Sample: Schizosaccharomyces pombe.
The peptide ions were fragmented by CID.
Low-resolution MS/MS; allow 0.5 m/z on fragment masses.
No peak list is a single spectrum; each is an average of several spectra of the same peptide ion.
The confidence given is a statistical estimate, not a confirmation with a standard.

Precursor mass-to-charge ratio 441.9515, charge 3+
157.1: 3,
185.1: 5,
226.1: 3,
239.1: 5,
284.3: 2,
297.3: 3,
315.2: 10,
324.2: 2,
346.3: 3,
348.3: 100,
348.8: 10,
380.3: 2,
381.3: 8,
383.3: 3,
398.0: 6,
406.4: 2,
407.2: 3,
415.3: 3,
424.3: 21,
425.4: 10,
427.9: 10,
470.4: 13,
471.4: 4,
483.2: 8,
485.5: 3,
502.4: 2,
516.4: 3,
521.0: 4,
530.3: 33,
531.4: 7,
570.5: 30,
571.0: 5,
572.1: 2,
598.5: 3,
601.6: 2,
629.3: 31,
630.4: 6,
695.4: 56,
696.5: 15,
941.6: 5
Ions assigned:
* 470.4 = y4
* 598.5 = y5 +Q
* 695.4 = y6 +P
* 348.3 = y6 2+
* 941.6 = y8 +FV
* 521.0 = y9 2+ +V
* 570.5 = y10 2+ +V
* 185.1 = b2 +AI
* 284.3 = b3 +V
* 383.3 = b4 +V
* 530.3 = b5 +F
* 629.3 = b6 +V
* 315.2 = b6 2+
* 427.9 = b8 2+ +PQ
* 157.1 = a2
* 531.4 = b5 M+1
* 630.4 = b6 M+1
* 696.5 = y6 M+1
Candidates, best first:
* AIVVFVPQPLLK (prob. 99%)
PTMs: none
Molecular formula: C66H110N14O14
Monoisotopic mass: 1322.8326 Da
Share of listed intensity explained: 75%
Protein match: Small ribosomal subunit protein eS7 (rps7, Q10101)
Order not shown by the fragments: A1-I2, P9-K12